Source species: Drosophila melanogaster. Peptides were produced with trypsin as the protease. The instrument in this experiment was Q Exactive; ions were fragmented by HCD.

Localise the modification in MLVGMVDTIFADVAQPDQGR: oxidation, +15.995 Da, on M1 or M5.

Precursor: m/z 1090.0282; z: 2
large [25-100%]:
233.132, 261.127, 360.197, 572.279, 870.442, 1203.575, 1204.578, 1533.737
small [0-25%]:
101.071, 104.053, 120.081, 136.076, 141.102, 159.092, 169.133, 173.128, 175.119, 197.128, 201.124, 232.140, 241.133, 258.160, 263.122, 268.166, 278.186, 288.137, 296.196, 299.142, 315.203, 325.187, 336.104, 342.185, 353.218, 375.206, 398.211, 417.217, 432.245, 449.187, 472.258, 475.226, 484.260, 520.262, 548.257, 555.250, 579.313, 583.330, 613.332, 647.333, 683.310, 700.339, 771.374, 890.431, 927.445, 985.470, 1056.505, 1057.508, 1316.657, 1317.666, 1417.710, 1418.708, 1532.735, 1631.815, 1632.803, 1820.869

The site is M1: M(ox)LVGMVDTIFADVAQPDQGR. Placement on M1 fits b2+ at 261.127 and b4+ at 417.217; placement on M5 does not.

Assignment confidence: 99%
Assignments: 101.071 (Imm-Q), 104.053 (Imm-M), 120.081 (Imm-F), 175.119 (y1+), 197.128 (b2-CH4SO+), 232.140 (y2+), 233.132 (a2+), 261.127 (b2+), 288.137 (int VGM), 296.196 (b3-CH4SO+), 342.185 (b3-H2O+), 353.218 (b4-CH4SO+), 360.197 (b3+), 417.217 (b4+), 475.226 (y4+), 484.260 (b5-CH4SO+), 520.262 (a5+), 548.257 (b5+), 555.250 (y5-NH3+), 572.279 (y5+), 583.330 (b6-CH4SO+), 683.310 (y6-NH3+), 700.339 (y6+), 771.374 (y7+), 870.442 (y8+), 985.470 (y9+), 1056.505 (y10+), 1057.508 (y10+ iso1), 1203.575 (y11+), 1204.578 (y11+ iso1), 1316.657 (y12+), 1417.710 (y13+), 1532.735 (y14+), 1631.815 (y15+)